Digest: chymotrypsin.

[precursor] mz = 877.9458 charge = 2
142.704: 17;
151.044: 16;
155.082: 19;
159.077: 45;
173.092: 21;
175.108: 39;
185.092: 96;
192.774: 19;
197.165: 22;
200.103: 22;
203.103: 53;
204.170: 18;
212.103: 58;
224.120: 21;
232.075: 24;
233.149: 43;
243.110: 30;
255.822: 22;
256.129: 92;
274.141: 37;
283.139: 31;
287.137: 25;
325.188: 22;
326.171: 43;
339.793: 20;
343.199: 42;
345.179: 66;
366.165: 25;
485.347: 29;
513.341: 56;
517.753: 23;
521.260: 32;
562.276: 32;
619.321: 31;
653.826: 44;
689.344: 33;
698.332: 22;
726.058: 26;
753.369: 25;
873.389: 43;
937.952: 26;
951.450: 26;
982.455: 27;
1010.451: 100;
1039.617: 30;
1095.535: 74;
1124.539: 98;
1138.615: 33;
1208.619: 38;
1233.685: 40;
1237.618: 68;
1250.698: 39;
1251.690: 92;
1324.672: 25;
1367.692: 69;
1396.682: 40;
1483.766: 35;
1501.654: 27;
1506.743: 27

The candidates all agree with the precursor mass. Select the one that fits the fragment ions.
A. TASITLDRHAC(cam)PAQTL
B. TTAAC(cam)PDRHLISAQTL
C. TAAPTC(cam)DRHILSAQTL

Answer: B

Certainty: high, 99%
Marked peaks: 175.108 (a2) | 185.092 (b2-H2O) | 203.103 (b2) | 233.149 (y2) | 256.129 (b3-H2O) | 274.141 (b3) | 287.137 (internal SAQ) | 343.199 (y3-H2O) | 345.179 (b4) | 562.276 (b10 2+) | 653.826 (b12-NH3 2+) | 689.344 (b13-NH3 2+) | 753.369 (b14-NH3 2+) | 873.389 (b8) | 982.455 (a9) | 1010.451 (b9) | 1250.698 (y11)